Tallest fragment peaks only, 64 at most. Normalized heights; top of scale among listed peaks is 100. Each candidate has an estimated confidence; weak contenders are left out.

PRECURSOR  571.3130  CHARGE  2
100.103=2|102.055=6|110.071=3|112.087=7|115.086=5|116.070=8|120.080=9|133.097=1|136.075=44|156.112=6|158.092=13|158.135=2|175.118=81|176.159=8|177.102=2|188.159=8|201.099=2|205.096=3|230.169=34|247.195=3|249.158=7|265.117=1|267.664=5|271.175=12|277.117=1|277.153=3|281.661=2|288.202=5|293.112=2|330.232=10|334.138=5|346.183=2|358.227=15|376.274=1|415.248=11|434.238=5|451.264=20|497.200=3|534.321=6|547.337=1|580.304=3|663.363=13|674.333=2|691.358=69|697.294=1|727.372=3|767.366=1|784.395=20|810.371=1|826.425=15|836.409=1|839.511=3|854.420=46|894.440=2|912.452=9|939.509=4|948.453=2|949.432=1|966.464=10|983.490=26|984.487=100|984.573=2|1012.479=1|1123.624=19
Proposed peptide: (tmt)-QGFEYIR (firm, 99%)
Calculated mass: 1140.6130 Da; Mass error: -1.4 ppm; Explained intensity: 67%; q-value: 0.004; Order not shown by the fragments: none
What each peak is: 102.055 (immonium E); 112.087 (immonium R-NH3); 120.080 (immonium F); 136.075 (immonium Y); 158.092 (y(1)-NH3); 175.118 (y(1)); 177.102 (internal-GF-CO); 205.096 (internal-GF); 230.169 (tag ion); 249.158 (internal-YI-CO); 265.117 (internal-EY-CO); 271.175 (y(2)-NH3); 277.117 (internal-FE); 277.153 (internal-YI); 288.202 (y(2)); 293.112 (internal-EY); 330.232 (a(1)); 334.138 (internal-GFE); 358.227 (b(1)); 415.248 (b(2)); 434.238 (y(3)-NH3); 451.264 (y(3)); 497.200 (internal-GFEY); 534.321 (a(3)); 580.304 (y(4)); 663.363 (a(4)); 674.333 (b(4)-NH3); 691.358 (b(4)); 727.372 (y(5)); 767.366 (y(6)-NH3); 784.395 (y(6)); 826.425 (a(5)); 836.409 (b(5)-H2O); 854.420 (b(5))

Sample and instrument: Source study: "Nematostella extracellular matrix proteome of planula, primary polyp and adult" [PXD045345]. Taxonomy: Nematostella vectensis. Sample conditions: material: decellularized mesoglea (extracellular matrix). Proteolytic enzyme: trypsin. These spectra were measured on Q Exactive.